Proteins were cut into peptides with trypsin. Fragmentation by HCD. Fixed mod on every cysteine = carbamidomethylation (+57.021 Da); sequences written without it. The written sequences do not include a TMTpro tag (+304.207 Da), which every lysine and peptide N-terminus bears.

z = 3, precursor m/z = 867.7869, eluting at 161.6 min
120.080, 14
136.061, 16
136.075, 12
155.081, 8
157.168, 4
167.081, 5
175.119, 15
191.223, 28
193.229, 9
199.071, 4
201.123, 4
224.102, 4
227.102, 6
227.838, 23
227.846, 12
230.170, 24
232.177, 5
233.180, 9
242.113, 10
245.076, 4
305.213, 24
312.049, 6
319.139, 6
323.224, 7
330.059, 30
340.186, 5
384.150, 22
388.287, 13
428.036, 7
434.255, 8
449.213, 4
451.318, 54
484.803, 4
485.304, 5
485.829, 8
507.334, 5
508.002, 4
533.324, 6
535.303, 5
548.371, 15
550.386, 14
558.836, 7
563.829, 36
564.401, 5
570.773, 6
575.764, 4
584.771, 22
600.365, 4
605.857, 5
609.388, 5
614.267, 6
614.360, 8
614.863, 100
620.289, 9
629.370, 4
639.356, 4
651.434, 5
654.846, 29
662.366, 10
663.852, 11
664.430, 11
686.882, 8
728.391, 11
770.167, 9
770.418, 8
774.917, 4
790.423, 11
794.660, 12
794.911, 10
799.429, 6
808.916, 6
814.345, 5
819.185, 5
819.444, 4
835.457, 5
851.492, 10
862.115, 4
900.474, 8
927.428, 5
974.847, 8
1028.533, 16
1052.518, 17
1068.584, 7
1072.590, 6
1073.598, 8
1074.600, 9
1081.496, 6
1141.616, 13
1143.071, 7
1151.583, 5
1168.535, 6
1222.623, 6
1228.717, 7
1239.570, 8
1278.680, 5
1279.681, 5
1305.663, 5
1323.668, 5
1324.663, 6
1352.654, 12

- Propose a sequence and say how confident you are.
  EVEQFDVATHLQTAPELVDR
ID confidence: high, 99%

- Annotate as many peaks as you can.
  175.12 = y1, 728.39 = y6, 799.43 = y7, 900.47 = y8, 1028.53 = y9, 1141.62 = y10, 1278.68 = y11, 434.26 = b1, 533.32 = b2, 662.37 = b3, 790.42 = b4, 1052.52 = b6, 1151.58 = b7, 1222.62 = b8, 1323.67 = b9, 1305.66 = b9-H2O, 862.12 = prec-NH3+++, 120.08 = Imm-F, 305.21 = tag ion, 1279.68 = y11 13C, 1324.66 = b9 13C

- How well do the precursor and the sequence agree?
  By calculation the m/z is 867.7875, which means an error of -0.7 ppm.